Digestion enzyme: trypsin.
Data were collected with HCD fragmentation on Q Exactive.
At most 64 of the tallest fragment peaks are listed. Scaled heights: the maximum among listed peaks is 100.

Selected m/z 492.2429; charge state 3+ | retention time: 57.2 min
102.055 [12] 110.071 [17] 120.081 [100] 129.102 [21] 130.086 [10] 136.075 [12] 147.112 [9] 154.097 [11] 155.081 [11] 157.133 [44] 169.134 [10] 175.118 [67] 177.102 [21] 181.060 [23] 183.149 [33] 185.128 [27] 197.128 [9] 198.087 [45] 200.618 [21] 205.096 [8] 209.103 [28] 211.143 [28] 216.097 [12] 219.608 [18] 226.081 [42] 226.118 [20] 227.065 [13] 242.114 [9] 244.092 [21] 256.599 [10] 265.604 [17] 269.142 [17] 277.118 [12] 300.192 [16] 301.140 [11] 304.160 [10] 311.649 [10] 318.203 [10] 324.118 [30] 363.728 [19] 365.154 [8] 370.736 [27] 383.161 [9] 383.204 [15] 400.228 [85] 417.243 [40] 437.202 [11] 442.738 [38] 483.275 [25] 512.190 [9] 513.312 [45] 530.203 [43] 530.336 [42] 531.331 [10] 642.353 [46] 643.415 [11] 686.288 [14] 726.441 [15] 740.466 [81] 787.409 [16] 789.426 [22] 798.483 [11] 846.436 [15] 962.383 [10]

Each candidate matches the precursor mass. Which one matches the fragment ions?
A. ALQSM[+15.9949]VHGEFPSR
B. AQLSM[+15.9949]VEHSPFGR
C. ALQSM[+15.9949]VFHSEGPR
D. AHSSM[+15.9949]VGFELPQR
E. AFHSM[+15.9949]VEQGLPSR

Candidate D, AHSSM[+15.9949]VGFELPQR. b and y ion matches: 2 for A, 1 for B, 2 for C, 12 for D and 1 for E.

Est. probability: 0.99
Identified fragments: [(120.081, "imm. F"), (400.228, "y3"), (175.118, "y1"), (642.353, "y5"), (513.312, "y4"), (530.203, "b5"), (209.103, "b2"), (789.426, "y6"), (200.618, "y3++"), (110.071, "imm. H"), (265.604, "b5++"), (383.204, "y3-NH3"), (846.436, "y7"), (686.288, "b7"), (102.055, "imm. E"), (256.599, "b5-H2O++"), (512.190, "b5-H2O"), (383.161, "b4"), (365.154, "b4-H2O")]